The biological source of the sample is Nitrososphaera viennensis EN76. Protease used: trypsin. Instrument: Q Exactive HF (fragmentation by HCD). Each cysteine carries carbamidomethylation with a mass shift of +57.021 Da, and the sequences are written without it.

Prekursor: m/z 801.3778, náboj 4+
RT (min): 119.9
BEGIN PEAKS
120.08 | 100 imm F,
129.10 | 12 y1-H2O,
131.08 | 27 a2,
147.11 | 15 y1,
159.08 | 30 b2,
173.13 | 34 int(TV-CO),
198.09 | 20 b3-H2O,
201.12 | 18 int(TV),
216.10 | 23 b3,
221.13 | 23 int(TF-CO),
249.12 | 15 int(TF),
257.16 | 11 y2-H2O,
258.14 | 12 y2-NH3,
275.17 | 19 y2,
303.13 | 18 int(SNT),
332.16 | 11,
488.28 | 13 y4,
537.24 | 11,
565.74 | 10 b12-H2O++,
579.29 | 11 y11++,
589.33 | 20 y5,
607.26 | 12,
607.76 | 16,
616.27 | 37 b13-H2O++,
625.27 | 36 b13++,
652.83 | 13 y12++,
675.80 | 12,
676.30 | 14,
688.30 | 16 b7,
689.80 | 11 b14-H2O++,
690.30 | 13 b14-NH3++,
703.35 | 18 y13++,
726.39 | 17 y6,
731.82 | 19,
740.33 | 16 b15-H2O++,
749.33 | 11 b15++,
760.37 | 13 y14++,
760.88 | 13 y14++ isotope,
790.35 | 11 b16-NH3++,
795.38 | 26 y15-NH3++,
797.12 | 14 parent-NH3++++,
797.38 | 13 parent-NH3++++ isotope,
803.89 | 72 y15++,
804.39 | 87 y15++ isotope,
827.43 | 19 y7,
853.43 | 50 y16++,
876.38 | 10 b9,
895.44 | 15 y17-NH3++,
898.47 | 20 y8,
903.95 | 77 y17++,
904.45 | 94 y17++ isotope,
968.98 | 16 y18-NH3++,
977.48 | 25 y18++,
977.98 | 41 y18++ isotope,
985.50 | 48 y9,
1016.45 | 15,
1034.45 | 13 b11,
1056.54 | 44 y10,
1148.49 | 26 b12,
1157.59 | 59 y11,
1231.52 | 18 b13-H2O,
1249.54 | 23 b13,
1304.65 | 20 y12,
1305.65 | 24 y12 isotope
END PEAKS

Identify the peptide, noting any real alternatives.
ASGTYAHTSGTNTFTVSNTFTASATHTNVQK
How sure: near certain

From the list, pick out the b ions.
b2, b3, b7, b9, b11, b12, b13 and b15.